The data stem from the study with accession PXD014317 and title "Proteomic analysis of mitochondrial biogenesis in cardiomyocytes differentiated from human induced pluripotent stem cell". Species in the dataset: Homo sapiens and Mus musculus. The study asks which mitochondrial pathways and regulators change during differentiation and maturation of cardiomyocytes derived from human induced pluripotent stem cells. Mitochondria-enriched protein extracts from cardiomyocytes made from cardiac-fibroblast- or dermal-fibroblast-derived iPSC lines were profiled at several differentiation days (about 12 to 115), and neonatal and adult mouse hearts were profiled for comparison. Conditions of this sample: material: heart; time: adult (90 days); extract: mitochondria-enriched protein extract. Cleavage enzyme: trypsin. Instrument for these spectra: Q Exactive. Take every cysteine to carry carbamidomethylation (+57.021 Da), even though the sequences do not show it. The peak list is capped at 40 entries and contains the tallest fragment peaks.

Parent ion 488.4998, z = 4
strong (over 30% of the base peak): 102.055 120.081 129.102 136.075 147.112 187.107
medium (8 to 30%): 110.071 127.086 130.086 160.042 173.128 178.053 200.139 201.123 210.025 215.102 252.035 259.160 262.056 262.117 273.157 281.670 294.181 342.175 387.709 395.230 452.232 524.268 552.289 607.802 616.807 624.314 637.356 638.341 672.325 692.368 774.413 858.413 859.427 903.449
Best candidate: LKNAYEESLEHLETFK
Probability correct: 99%
PTMs: none | Formula: C88H135N21O29 | Matched intensity: 59% | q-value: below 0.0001 | Precursor neutral mass: 1949.970 Da | Order taken from the database: L1-E6, S8-L9
Labelled peaks: {"imm(E)": 102.06, "imm(H)": 110.07, "imm(F)": 120.08, "y1-H2O": 129.10, "y1-NH3": 130.09, "imm(Y)": 136.08, "y1": 147.11, "internal SL-CO": 173.13, "internal SL": 201.12, "y2": 294.18, "y6^2": 387.71, "y3": 395.23, "y7^2": 452.23, "y4": 524.27, "y9^2": 552.29, "y10-H2O^2": 607.80, "y10^2": 616.81, "y5": 637.36, "y11-H2O^2": 672.33, "y6": 774.41, "y7": 903.45}